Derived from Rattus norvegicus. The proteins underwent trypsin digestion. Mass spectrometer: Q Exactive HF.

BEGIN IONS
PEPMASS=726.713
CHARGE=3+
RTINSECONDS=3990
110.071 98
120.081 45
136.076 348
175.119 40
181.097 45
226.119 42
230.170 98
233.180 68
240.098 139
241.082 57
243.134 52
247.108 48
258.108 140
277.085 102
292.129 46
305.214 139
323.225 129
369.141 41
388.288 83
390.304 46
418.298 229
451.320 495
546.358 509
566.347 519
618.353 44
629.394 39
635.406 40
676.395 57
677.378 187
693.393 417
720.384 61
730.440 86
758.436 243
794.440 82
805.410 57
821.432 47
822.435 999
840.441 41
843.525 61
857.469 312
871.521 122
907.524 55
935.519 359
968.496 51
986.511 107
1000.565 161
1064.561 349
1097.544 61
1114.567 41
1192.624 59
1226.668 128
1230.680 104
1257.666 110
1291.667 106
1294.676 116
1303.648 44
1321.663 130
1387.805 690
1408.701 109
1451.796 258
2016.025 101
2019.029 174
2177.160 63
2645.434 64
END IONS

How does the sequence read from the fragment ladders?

Precursor record: m/z 726.713 | charge 3+ | neutral mass 2177.117 Da.

We read the y series from the C-terminus, starting from water plus a proton (19.018):
y1 451.320: +432.302 = K(+304.21)
y2 566.347: +115.027 = D
y4 857.469: +291.122 = a gap that fits Q + Y (order open)
y5 986.511: +129.042 = E
y6 1114.567: +128.056 = Q
Last y ion to whole peptide (MH+): 1063.56 = a gap, left open

b fragments, read from the N-terminus, starting with one proton (1.007):
b1 418.298: +417.291 = L/I with the terminal +304.21
b2 546.358: +128.060 = Q
b3 693.393: +147.035 = M(+15.99)
b4 822.435: +129.042 = E
b5 935.519: +113.084 = L/I
b6 1064.561: +129.042 = E
b7 1192.624: +128.063 = Q
b8 1321.663: +129.039 = E

Together the steps give [+304.2071]-LQM[+15.9949]ELEQE<gap 291.122>DK[+304.2071], with each open stretch written as its mass. Each L may be isoleucine.

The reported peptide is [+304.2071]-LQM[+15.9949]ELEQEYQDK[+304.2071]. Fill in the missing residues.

Gap 291.122 -> YQ (291.122)
Total: 2177.117 Da calculated, 2177.117 Da from the precursor.

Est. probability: 99%
Peak assignments: 451.320 y1, 566.347 y2, 857.469 y4, 986.511 y5, 1114.567 y6, 418.298 b1, 546.358 b2, 693.393 b3, 822.435 b4, 935.519 b5, 1064.561 b6, 1192.624 b7, 1321.663 b8, 676.395 y3-H2O, 677.378 y3-NH3, 840.441 y4-NH3, 968.496 y5-H2O, 1097.544 y6-NH3, 629.394 b3-CH4SO, 758.436 b4-CH4SO, 805.410 b4-NH3, 871.521 b5-CH4SO, 1000.565 b6-CH4SO, 1257.666 b8-CH4SO, 1303.648 b8-H2O, 390.304 a1, 794.440 a4, 907.524 a5, 240.098 int(EQ-H2O), 243.134 int(EL), 258.108 int(EQ), 277.085 int(M[+15.9949]E), 292.129 int(YQ), 136.076 immonium Y, 305.214 cleaved tag